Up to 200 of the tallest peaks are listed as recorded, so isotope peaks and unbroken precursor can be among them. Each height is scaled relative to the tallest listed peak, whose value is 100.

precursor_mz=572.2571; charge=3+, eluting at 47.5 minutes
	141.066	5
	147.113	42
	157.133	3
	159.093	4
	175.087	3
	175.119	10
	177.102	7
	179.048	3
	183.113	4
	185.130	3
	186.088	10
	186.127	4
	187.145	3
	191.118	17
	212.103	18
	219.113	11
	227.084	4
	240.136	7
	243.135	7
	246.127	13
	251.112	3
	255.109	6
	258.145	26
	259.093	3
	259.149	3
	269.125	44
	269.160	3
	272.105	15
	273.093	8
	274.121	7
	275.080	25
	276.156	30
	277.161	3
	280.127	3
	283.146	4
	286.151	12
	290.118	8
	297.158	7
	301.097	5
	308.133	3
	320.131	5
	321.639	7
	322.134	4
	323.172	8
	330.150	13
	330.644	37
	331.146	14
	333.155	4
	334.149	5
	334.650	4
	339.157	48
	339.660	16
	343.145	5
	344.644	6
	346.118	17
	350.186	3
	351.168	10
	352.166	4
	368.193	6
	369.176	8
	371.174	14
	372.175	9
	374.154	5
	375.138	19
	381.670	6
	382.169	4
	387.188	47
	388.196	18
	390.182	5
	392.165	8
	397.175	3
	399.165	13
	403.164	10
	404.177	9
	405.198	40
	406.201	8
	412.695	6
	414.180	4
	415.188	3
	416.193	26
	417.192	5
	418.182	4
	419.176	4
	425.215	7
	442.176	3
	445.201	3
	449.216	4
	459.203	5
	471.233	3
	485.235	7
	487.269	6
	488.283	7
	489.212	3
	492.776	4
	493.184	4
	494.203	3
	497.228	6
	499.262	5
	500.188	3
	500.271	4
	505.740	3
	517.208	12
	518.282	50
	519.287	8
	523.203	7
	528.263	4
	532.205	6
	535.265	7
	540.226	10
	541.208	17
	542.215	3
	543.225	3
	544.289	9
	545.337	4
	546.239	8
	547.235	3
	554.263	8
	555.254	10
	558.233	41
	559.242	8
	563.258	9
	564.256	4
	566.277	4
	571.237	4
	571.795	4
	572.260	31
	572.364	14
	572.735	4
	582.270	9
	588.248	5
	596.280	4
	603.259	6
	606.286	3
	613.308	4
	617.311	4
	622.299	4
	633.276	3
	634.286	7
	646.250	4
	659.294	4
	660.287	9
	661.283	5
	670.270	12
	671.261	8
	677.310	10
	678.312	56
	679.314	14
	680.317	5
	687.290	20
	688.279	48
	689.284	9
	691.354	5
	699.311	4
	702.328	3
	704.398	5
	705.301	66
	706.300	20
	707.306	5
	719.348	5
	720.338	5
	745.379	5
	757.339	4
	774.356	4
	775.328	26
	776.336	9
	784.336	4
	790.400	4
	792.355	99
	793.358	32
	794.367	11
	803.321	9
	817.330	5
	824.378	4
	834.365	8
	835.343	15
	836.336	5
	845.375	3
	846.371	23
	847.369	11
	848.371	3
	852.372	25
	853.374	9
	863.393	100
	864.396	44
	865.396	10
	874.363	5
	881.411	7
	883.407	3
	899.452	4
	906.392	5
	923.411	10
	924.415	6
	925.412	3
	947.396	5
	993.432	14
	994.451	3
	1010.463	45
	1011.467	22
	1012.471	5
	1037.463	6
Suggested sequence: C[+57.0215]KPN[+0.9840]GFFANC[+57.0215]IEEK 90%
Chemical formula: C74H111N19O24S2; Calculated monoisotopic mass: 1713.7491 Da; Share of listed intensity explained: 60%; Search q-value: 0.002; From protein: Serglycin (Srgn, P13609); Location: 38-51; Organism: Mus musculus; Precursor neutral mass: 1713.749 Da; Order not fixed by the main ion series: C1-N4
Annotated peaks:
m/z 147.113: y_1
m/z 186.088: AN internal
m/z 191.118: FA-CO internal
m/z 219.113: FA internal
m/z 243.135: IE internal
m/z 246.127: C[+57.0215]I-CO internal
m/z 251.112: b_4++
m/z 258.145: y_2-H2O
m/z 259.093: EE internal
m/z 259.149: y_2-H2O isotope
m/z 272.105: b_2-NH3
m/z 274.121: C[+57.0215]I internal
m/z 275.080: NC[+57.0215] internal
m/z 276.156: y_2
m/z 277.161: y_2 isotope
m/z 333.155: FAN internal
m/z 344.644: b_6-NH3++
m/z 346.118: ANC[+57.0215] internal
m/z 352.166: GFF internal
m/z 372.175: IEE internal
m/z 387.188: y_3-H2O
m/z 403.164: C[+57.0215]IE internal
m/z 405.198: y_3
m/z 406.201: y_3 isotope
m/z 459.203: ANC[+57.0215]I internal
m/z 493.184: FANC[+57.0215] internal
m/z 500.271: y_4-H2O
m/z 517.208: NC[+57.0215]IE internal
m/z 518.282: y_4
m/z 519.287: y_4 isotope
m/z 532.205: C[+57.0215]IEE internal
m/z 540.226: b_5-H2O
m/z 541.208: b_5-NH3
m/z 542.215: b_5-NH3 isotope
m/z 558.233: b_5
m/z 559.242: b_5 isotope
m/z 572.260: precursor+++
m/z 677.310: a_6
m/z 678.312: y_5
m/z 679.314: y_5 isotope
m/z 680.317: y_5 2nd isotope
m/z 687.290: b_6-H2O
m/z 688.279: b_6-NH3
m/z 689.284: b_6-NH3 isotope
m/z 705.301: b_6
m/z 706.300: b_6 isotope
m/z 707.306: b_6 2nd isotope
m/z 775.328: y_6-NH3
m/z 776.336: y_6-NH3 isotope
m/z 792.355: y_6
m/z 793.358: y_6 isotope
m/z 794.367: y_6 2nd isotope
m/z 824.378: a_7
m/z 834.365: b_7-H2O
m/z 835.343: b_7-NH3
m/z 845.375: y_7-H2O
m/z 846.371: y_7-NH3
m/z 847.369: y_7-NH3 isotope
m/z 848.371: y_7-NH3 2nd isotope
m/z 852.372: b_7
m/z 853.374: b_7 isotope
m/z 863.393: y_7
m/z 864.396: y_7 isotope
m/z 865.396: y_7 2nd isotope
m/z 923.411: b_8
m/z 924.415: b_8 isotope
m/z 925.412: b_8 2nd isotope
m/z 993.432: y_8-NH3
m/z 1010.463: y_8
m/z 1011.467: y_8 isotope
m/z 1012.471: y_8 2nd isotope

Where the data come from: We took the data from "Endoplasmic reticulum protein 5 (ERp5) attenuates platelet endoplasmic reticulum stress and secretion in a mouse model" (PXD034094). This one is from Mus musculus. Experimental condition: genotype: wild type; material: platelet releasate; treatment: thrombin 0.5 U/ml; time: 5 min; sex: male. The enzyme used for digestion was trypsin. Mass spectrometer Q Exactive HF, fragmentation HCD.